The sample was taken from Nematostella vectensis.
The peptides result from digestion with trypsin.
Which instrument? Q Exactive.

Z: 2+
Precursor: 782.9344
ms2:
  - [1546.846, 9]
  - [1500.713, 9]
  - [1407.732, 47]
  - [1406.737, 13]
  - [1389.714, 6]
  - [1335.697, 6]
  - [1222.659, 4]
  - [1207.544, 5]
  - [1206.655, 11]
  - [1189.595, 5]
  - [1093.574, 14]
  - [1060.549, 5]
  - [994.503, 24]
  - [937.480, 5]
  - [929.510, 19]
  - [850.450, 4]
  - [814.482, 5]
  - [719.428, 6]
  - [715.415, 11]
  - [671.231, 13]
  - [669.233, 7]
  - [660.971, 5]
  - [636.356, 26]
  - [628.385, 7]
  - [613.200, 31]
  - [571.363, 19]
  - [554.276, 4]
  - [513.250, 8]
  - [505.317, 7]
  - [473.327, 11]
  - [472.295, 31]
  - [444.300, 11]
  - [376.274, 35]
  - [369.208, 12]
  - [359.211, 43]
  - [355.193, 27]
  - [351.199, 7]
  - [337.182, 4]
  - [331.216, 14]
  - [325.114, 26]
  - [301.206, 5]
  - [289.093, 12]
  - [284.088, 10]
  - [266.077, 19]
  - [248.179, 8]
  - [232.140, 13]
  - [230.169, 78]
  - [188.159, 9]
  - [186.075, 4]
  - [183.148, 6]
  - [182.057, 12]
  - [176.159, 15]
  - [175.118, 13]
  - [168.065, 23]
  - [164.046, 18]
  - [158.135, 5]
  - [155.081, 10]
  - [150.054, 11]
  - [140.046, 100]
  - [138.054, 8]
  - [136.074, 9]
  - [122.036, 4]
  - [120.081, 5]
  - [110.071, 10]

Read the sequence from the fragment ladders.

Precursor record: m/z 782.9344 | charge 2+ | neutral mass 1563.854 Da.

y series | from C-terminus | start H2O + H+ (19.018):
y1 376.274: +357.256 = K(+229.16)
y2 505.317: +129.043 = E
y3 636.356: +131.039 = M
y5 850.450: +214.094 = a gap, perhaps D + V
y6 937.480: +87.030 = S
y7 994.503: +57.023 = G
y8 1093.574: +99.071 = V
y9 1206.655: +113.081 = L/I
Gap from the last y ion to MH+: 358.21 = E with the terminal +229.16

We read the b series from the N-terminus, starting from a proton (1.007):
b1 359.211: +358.204 = E with the terminal +229.16
b2 472.295: +113.084 = L/I
b3 571.363: +99.068 = V
b4 628.385: +57.022 = G
b5 715.415: +87.030 = S
b6 814.482: +99.067 = V
b7 929.510: +115.028 = D
b8 1060.549: +131.039 = M
b9 1189.595: +129.046 = E
Delta mass, final b ion to full peptide (MH+ minus water): 357.26 = K(+229.16)

The peptide matched here is [TMT6plex]-EIVGSVDMEK[TMT6plex]; its mass is calculated as 1563.858 Da. Caveat: nothing in these steps tells L from I.

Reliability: 0.99
Assignments: 230.169 [whole tag] | 331.216 [a1] | 359.211 [b1] | 376.274 [y1] | 444.300 [a2] | 472.295 [b2] | 505.317 [y2] | 571.363 [b3] | 628.385 [b4] | 636.356 [y3] | 715.415 [b5] | 814.482 [b6] | 850.450 [y5] | 929.510 [b7] | 937.480 [y6] | 994.503 [y7] | 1060.549 [b8] | 1093.574 [y8] | 1189.595 [b9] | 1206.655 [y9]